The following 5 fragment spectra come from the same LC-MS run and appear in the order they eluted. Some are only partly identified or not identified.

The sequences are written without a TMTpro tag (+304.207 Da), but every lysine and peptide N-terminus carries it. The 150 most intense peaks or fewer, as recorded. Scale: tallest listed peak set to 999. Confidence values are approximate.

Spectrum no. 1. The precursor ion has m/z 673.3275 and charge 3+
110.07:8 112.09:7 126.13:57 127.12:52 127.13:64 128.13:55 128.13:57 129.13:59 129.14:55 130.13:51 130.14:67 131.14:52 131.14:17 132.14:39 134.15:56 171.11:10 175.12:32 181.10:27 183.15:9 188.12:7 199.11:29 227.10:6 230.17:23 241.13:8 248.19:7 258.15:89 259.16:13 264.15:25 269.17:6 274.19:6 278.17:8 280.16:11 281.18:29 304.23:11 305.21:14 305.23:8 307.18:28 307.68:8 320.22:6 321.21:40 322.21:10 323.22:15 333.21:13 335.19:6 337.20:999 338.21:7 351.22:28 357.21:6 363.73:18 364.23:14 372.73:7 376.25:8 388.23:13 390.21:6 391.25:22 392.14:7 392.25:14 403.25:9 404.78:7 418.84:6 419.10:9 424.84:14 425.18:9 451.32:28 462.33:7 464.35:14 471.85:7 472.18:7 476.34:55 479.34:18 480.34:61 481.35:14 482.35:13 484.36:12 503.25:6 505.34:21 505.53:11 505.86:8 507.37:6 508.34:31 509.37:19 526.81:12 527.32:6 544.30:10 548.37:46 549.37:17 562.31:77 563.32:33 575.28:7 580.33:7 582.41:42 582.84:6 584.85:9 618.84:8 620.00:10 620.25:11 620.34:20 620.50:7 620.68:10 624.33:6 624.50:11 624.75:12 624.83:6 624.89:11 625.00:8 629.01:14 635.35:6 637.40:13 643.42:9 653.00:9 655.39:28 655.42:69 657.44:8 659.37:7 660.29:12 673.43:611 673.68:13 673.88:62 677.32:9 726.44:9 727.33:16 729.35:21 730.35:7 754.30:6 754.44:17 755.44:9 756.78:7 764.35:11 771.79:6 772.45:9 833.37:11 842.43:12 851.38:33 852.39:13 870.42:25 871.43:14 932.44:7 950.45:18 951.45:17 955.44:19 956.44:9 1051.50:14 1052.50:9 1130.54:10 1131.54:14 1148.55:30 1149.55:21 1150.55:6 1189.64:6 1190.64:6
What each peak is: y1 +R 175.12, y3 +NT 390.21, y6 +SAE 677.32, y7 +S 764.35, y8 +S 851.38, y9 +V 950.45, y10 +T 1051.50, y11 +P 1148.55, b1 +S 392.25, b3 +ST[Phospho] 660.29, b5 +PL 870.42, y2-H2O 258.15, y8-H2O 833.37, y9-H2O 932.44, y11-H2O 1130.54, b3-H3PO4 562.31, b4-H3PO4 659.37, b5-H3PO4 772.45, a5 842.43, imm R-NH3 112.09, intact tag 305.21, reporter ion 126.13, reporter ion 127.12, reporter ion 127.13, reporter ion 128.13, reporter ion 128.13, reporter ion 129.13, reporter ion 129.14, reporter ion 130.13, reporter ion 130.14, reporter ion 131.14, reporter ion 131.14, reporter ion 132.14, reporter ion 134.15, y2-H2O 13C 259.16, b3-H3PO4 13C 563.32, y8 13C 852.39, b5 13C 871.43, y9 13C 951.45, y10 13C 1052.50, y11-H2O 13C 1131.54, y11 13C 1149.55, y11 13C2 1150.55
Potential peptides:
1. SST[Phospho]PLPTVSSSAENTR, low, 60%
2. SS[Phospho]TPLPTVSSSAENTR, very low, 35%
Neutral mass: 2016.961 Da

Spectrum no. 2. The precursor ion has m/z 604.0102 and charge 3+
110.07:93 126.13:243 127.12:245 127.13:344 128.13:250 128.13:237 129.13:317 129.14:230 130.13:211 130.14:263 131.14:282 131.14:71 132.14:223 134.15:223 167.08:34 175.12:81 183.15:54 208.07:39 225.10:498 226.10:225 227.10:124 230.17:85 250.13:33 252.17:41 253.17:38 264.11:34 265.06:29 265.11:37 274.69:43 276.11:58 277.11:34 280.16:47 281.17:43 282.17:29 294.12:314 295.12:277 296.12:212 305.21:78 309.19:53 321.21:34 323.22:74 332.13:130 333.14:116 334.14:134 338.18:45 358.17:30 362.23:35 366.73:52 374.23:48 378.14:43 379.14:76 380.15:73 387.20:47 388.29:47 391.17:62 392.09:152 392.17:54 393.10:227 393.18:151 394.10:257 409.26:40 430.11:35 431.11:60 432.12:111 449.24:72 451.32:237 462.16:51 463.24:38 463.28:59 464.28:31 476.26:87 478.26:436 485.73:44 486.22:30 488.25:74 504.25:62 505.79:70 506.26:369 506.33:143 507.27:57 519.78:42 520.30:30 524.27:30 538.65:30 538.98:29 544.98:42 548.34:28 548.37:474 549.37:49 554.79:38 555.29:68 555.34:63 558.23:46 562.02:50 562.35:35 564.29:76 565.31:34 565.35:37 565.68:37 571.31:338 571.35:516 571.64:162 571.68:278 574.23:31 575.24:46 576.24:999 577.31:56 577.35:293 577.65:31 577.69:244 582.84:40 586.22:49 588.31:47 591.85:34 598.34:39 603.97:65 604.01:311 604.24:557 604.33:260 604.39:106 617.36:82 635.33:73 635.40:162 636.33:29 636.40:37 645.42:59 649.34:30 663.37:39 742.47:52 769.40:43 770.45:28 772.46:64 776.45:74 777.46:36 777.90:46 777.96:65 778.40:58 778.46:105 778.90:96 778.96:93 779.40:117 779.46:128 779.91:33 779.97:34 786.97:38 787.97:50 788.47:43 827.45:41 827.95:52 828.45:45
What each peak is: y1 +K 451.32, y2 +P 548.37, y2++ 274.69, y3 +S 635.40, y4 +H 772.46, y7++ +PII 548.34, b3++ +S[Phospho]RS 358.17, b5++ +PI 463.24, b6++ +I 519.78, b7++ +H 588.31, b3-H3PO4 617.36, b3-H3PO4++ 309.19, b8-H3PO4++ 582.84, p-H3PO4+++ 571.35, p-NH3+++ 598.34, p+++ 604.01, imm H 110.07, intact tag 305.21, reporter ion 126.13, reporter ion 127.12, reporter ion 127.13, reporter ion 128.13, reporter ion 128.13, reporter ion 129.13, reporter ion 129.14, reporter ion 130.13, reporter ion 130.14, reporter ion 131.14, reporter ion 131.14, reporter ion 132.14, reporter ion 134.15, y2 13C 549.37, p-H3PO4+++ 13C 571.68, y3 13C 636.40
Potential peptides:
1. S[Phospho]RSPIIHSPK, low, 55%
2. SRS[Phospho]PIIHSPK, low, 45%
Neutral mass: 1809.009 Da

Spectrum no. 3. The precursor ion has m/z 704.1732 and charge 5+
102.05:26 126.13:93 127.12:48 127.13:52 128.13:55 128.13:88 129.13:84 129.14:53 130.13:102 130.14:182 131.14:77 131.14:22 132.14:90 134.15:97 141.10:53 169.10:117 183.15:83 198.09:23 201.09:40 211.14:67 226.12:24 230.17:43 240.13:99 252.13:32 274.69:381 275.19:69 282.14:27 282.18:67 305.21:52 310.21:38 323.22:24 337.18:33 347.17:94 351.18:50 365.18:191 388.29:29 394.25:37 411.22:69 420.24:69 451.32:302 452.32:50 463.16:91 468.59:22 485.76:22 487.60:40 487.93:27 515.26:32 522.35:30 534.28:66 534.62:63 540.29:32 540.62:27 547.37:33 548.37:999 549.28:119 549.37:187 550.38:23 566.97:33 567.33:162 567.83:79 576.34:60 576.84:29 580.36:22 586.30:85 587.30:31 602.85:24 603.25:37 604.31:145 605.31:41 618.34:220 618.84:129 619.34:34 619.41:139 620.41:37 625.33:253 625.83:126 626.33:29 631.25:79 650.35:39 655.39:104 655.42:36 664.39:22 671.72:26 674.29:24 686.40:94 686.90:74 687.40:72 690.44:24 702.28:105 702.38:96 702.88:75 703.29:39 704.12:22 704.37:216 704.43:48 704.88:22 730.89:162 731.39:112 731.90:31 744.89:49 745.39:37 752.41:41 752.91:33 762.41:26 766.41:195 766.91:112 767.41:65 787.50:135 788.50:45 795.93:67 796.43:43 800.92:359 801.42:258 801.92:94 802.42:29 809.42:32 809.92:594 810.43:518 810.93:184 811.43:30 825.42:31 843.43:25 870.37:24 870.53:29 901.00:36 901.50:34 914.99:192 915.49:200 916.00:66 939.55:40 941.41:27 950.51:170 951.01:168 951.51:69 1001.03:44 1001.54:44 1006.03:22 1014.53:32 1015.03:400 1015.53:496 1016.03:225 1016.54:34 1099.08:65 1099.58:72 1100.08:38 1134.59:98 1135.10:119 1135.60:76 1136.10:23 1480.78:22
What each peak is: y1 +K 451.32, y2 +P 548.37, y2++ 274.69, y3 +A 619.41, y3++ 310.21, y4 +A 690.44, y5 +P 787.50, y5++ 394.25, y9++ 625.33, y12++ +PAA 744.89, b1 +D 420.24, b2 +E 549.28, b6++ 485.76, b9++ +PPA 618.34, b11++ +PA 702.38, b12++ +G 730.89, b13++ +A 766.41, b14++ +S 809.92, b16++ +PL 914.99, b17++ +A 950.51, b18++ +E 1015.03, b20++ +PA 1099.08, b21++ +A 1134.59, y6-H3PO4 870.53, y9-H3PO4++ 576.34, b14-H2O++ 800.92, b18-H2O++ 1006.03, internal PA-CO 141.10, internal PA 169.10, internal PL-CO 183.15, internal AE 201.09, internal PL 211.14, internal PAG 226.12, internal APA 240.13, internal PPS 282.14, internal PLA 282.18, internal PAPA 337.18, internal PLAE 411.22, internal PPST[Phospho] 463.16, internal PPST[Phospho]PA 631.25, imm E 102.05, intact tag 305.21, reporter ion 126.13, reporter ion 127.12, reporter ion 127.13, reporter ion 128.13, reporter ion 128.13, reporter ion 129.13, reporter ion 129.14, reporter ion 130.13, reporter ion 130.14, reporter ion 131.14, reporter ion 131.14, reporter ion 132.14, reporter ion 134.15, y2++ 13C 275.19, y1 13C 452.32, y2 13C 549.37, y2 13C2 550.38, y9-H3PO4++ 13C 576.84, b9++ 13C 618.84, b9++ 13C2 619.34, y3 13C 620.41, y9++ 13C 625.83, y9++ 13C2 626.33, b11++ 13C 702.88, b12++ 13C 731.39, b12++ 13C2 731.90, y12++ 13C 745.39, b13++ 13C 766.91, b13++ 13C2 767.41, y5 13C 788.50, b14-H2O++ 13C 801.42, b14-H2O++ 13C2 801.92, b14-H2O++ 13C3 802.42, b14++ 13C 810.43, b14++ 13C2 810.93, b14++ 13C3 811.43, b16++ 13C 915.49, b16++ 13C2 916.00, b17++ 13C 951.01, b17++ 13C2 951.51, b18++ 13C 1015.53, b18++ 13C2 1016.03, b18++ 13C3 1016.54, b20++ 13C 1099.58, b20++ 13C2 1100.08, b21++ 13C 1135.10, b21++ 13C2 1135.60, b21++ 13C3 1136.10
Potential peptides:
1. DEPPARPPAPAGASPLAEPAAPPST[Phospho]PAAPK, medium, 80%
2. DEPPARPPAPAGASPLAEPAAPPS[Phospho]TPAAPK, very low, 20%
Neutral mass: 3515.830 Da

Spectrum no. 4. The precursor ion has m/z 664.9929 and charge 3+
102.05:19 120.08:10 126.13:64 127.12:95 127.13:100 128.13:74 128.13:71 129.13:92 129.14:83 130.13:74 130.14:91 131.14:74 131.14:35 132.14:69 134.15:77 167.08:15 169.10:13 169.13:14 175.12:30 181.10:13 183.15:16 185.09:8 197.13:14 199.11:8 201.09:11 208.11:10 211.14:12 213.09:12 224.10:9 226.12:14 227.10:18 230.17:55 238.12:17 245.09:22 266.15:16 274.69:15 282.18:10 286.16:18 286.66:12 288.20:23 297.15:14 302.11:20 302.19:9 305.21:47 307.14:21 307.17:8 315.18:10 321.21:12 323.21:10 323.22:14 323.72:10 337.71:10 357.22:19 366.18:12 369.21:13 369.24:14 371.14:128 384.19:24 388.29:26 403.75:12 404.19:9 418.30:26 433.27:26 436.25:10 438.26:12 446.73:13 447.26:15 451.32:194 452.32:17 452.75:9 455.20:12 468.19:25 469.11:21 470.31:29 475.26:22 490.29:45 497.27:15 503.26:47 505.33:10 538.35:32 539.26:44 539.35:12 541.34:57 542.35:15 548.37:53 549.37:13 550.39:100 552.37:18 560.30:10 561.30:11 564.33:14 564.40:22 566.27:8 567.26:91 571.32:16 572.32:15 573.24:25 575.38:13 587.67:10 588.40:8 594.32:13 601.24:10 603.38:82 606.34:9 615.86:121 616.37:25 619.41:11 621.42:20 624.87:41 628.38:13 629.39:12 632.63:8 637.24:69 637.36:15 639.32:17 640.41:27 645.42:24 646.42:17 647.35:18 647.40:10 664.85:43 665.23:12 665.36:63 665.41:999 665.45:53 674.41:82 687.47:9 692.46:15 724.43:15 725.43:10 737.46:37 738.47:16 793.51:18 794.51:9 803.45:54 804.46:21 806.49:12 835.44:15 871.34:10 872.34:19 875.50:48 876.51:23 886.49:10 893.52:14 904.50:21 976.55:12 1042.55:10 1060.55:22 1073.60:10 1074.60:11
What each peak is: y1 +R 175.12, y2 +L 288.20, y3 +S[Phospho] 455.20, y5 +AI 639.32, y7 +PV 835.44, b1 +Q 433.27, b2 +G 490.29, b3 +L 603.38, b4 +A 674.41, b5 +E 803.45, b6 +T 904.50, y3-H3PO4 357.22, y4-H3PO4 470.31, y5-H3PO4 541.34, y6-H3PO4 640.41, y7-H3PO4 737.46, y7-H3PO4++ 369.24, b6-H2O 886.49, b8-H3PO4 1060.55, a3 575.38, a6 876.51, imm E 102.05, intact tag 305.21, reporter ion 126.13, reporter ion 127.12, reporter ion 127.13, reporter ion 128.13, reporter ion 128.13, reporter ion 129.13, reporter ion 129.14, reporter ion 130.13, reporter ion 130.14, reporter ion 131.14, reporter ion 131.14, reporter ion 132.14, reporter ion 134.15, y5-H3PO4 13C 542.35, y7-H3PO4 13C 738.47, b5 13C 804.46
Potential peptides:
1. QGLAETSS[Phospho]PVAIS[Phospho]LR, medium, 75%
2. QGLAETS[Phospho]SPVAIS[Phospho]LR, very low, 20%
Neutral mass: 1991.957 Da

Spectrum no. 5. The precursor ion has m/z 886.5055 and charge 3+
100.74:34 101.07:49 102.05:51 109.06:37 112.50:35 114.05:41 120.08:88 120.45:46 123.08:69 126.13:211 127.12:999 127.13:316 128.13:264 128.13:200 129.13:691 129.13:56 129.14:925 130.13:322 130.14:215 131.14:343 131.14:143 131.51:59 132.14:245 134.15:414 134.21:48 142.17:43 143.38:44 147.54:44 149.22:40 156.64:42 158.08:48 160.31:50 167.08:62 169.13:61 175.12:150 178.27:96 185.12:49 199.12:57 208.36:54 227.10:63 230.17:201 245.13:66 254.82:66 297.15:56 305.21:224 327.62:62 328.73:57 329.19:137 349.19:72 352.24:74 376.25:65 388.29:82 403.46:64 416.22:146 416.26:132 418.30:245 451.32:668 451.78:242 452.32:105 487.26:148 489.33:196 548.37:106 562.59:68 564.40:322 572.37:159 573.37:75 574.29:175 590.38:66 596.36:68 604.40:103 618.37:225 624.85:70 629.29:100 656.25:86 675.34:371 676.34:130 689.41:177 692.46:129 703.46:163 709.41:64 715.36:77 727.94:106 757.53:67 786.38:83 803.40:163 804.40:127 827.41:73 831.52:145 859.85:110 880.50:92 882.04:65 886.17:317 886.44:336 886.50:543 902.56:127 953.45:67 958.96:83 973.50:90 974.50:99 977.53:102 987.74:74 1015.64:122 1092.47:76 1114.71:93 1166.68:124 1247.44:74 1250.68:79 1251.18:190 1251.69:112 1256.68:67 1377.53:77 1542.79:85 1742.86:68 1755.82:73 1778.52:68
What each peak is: y1 +K 451.32, y2 +L 564.40, y3 +Q 692.46, y8++ 715.36, y9 +L 1542.79, b1 +I 418.30, b3 +SV 604.40, b4 +V 703.46, b5 +Q 831.52, b6 +A 902.56, b7 +L 1015.64, b8 +V 1114.71, b14-NH3++ 974.50, p-NH3+++ 880.50, p+++ 886.17, imm Q 101.07, intact tag 305.21, reporter ion 126.13, reporter ion 127.12, reporter ion 127.13, reporter ion 128.13, reporter ion 128.13, reporter ion 129.13, reporter ion 129.13, reporter ion 129.14, reporter ion 130.13, reporter ion 130.14, reporter ion 131.14, reporter ion 131.14, reporter ion 132.14, reporter ion 134.15, y1 13C 452.32, p+++ 13C 886.50
Potential peptides:
1. ISVVQALVLTQQY[Phospho]HQLK picked at isotope +1, medium, 80%
2. ISVVQALVLT[Phospho]QQYHQLK picked at isotope +1, very low, 20%
Neutral mass: 2656.495 Da (M+1 peak)

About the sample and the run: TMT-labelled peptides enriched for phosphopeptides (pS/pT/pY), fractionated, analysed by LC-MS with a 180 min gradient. Experimental condition: fraction: 5. For digestion, trypsin was used. Fragmented by HCD.